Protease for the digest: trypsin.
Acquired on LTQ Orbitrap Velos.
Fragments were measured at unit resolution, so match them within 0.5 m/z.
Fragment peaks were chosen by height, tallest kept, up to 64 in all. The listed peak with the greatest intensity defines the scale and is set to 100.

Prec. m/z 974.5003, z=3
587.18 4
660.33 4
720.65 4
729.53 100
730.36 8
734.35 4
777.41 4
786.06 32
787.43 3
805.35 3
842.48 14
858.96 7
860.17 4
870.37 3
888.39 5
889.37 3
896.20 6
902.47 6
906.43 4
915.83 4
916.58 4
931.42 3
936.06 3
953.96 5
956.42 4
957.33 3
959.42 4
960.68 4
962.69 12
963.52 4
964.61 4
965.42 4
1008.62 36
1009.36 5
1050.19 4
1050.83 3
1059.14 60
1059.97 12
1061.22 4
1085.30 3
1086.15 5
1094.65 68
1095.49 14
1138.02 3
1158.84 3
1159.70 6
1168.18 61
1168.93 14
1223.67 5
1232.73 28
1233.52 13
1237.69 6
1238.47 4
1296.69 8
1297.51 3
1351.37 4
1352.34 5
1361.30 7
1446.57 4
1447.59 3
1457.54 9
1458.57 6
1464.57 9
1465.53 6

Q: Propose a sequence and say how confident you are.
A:
#1 VTEQEFATANFLLPGGQSENKPSTLSR - 90%

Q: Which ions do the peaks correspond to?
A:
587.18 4 b5
660.33 4 y6
720.65 4 unassigned
729.53 100 y14++
730.36 8 unassigned
734.35 4 b6
777.41 4 unassigned
786.06 32 y15++
787.43 3 unassigned
805.35 3 b7
842.48 14 y16++
858.96 7 unassigned
860.17 4 unassigned
870.37 3 unassigned
888.39 5 unassigned
889.37 3 unassigned
896.20 6 unassigned
902.47 6 unassigned
906.43 4 b8
915.83 4 y17++
916.58 4 unassigned
931.42 3 unassigned
936.06 3 unassigned
953.96 5 unassigned
956.42 4 unassigned
957.33 3 unassigned
959.42 4 b9-H2O
960.68 4 unassigned
962.69 12 unassigned
963.52 4 unassigned
964.61 4 unassigned
965.42 4 unassigned
1008.62 36 y19++
1009.36 5 unassigned
1050.19 4 unassigned
1050.83 3 unassigned
1059.14 60 y20++
1059.97 12 unassigned
1061.22 4 unassigned
1085.30 3 unassigned
1086.15 5 unassigned
1094.65 68 y21++
1095.49 14 unassigned
1138.02 3 unassigned
1158.84 3 unassigned
1159.70 6 unassigned
1168.18 61 y22++
1168.93 14 unassigned
1223.67 5 unassigned
1232.73 28 y23++
1233.52 13 unassigned
1237.69 6 unassigned
1238.47 4 unassigned
1296.69 8 y24++
1297.51 3 unassigned
1351.37 4 unassigned
1352.34 5 unassigned
1361.30 7 y25++
1446.57 4 unassigned
1447.59 3 unassigned
1457.54 9 y14
1458.57 6 y14 13C
1464.57 9 b13
1465.53 6 b13 13C